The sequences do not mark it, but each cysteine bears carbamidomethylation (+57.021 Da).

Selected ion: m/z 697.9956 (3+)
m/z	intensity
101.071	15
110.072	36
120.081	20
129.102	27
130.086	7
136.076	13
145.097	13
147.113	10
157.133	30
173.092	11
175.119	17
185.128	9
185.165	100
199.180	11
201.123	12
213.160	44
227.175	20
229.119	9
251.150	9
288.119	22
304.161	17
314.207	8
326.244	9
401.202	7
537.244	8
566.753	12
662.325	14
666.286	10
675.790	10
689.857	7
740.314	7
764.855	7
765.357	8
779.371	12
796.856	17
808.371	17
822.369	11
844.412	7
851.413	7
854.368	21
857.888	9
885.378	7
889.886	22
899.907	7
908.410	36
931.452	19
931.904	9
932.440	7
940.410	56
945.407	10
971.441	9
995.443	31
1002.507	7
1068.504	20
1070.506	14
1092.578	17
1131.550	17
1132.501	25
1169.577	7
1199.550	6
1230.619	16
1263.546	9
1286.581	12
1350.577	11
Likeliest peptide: VLTADLESMHSELENM[Oxidation]TR
How sure: 0.99
PTMs: oxidation on M16
Molecular formula: C85H142N24O33S2
Error: +1.8 ppm
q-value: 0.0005
Source protein: Unconventional myosin-XVIIIb (MYO18B, Q8IUG5)
Residues: 1856-1873
Identified fragments: 185.17 [a2]; 940.41 [y16^2]; 213.16 [b2]; 908.41 [y7]; 110.07 [immonium H]; 995.44 [y8]; 1132.50 [y9]; 288.12 [TAD internal]; 889.89 [y15^2]; 854.37 [y14^2]; 1068.50 [y9-64]; 931.45 [y8-64]; 796.86 [y13^2]; 175.12 [y1]; 145.10 [TA-28 internal]; 566.75 [y9^2]; 1286.58 [y11-64]; 201.12 [DL-28 internal]; 779.37 [y6]; 822.37 [y14-64^2]; 1350.58 [y11]; 173.09 [TA internal]; 675.79 [y11^2]; 666.29 [y5]; 857.89 [y15-64^2]; 229.12 [DL internal]; 1263.55 [y10]; 931.90 [y16-17^2]; 537.24 [y4]; 765.36 [y13-64^2 iso1]; 314.21 [b3]; 844.41 [y7-64]; 899.91 [b16-18^2]; 764.86 [y13-64^2]; 401.20 [LTAD internal]; 740.31 [y12^2]; 1199.55 [y10-64]

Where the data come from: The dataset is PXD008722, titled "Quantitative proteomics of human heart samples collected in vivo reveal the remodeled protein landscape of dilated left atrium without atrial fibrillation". The analysed material came from Homo sapiens. enzyme=trypsin. Acquisition: HCD on Q Exactive.